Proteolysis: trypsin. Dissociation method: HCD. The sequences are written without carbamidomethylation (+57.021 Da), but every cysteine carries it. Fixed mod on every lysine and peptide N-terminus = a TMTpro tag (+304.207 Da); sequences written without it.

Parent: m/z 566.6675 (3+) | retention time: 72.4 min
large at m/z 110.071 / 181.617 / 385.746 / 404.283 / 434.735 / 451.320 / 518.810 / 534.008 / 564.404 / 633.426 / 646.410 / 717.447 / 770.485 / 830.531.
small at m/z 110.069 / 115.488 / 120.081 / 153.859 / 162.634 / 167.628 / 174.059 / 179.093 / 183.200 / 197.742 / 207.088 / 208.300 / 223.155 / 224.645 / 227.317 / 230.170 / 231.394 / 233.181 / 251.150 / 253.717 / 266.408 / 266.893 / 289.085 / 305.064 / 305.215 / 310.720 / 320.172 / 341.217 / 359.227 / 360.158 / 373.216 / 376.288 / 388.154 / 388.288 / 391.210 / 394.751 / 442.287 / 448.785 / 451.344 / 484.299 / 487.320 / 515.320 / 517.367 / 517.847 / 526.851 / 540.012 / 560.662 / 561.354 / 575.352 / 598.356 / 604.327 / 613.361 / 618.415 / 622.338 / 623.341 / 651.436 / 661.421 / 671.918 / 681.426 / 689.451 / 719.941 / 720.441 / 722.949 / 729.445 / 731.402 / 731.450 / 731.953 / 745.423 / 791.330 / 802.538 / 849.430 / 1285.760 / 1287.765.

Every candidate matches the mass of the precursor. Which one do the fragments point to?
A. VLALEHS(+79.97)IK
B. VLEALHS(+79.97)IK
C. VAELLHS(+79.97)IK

Best fit: B

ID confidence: 0.99
Fragment matches:
110.071 → Imm-H
223.155 → LH-CO internal
251.150 → LH internal
305.064 → HS(+79.97) internal
305.215 → whole tag
376.288 → a(1)
385.746 → y(4)-H3PO4²⁺
404.283 → b(1)
434.735 → y(4)²⁺
442.287 → y(5)-H3PO4²⁺
451.320 → y(1)
484.299 → b(6)²⁺
517.367 → b(2)
518.810 → b(7)-H3PO4²⁺
534.008 → precursor-H3PO4³⁺
560.662 → precursor-H2O³⁺
564.404 → y(2)
575.352 → b(8)-H3PO4²⁺
618.415 → a(3)
633.426 → y(3)-H3PO4
646.410 → b(3)
689.451 → a(4)
717.447 → b(4)
731.402 → y(3)
770.485 → y(4)-H3PO4
802.538 → a(5)
830.531 → b(5)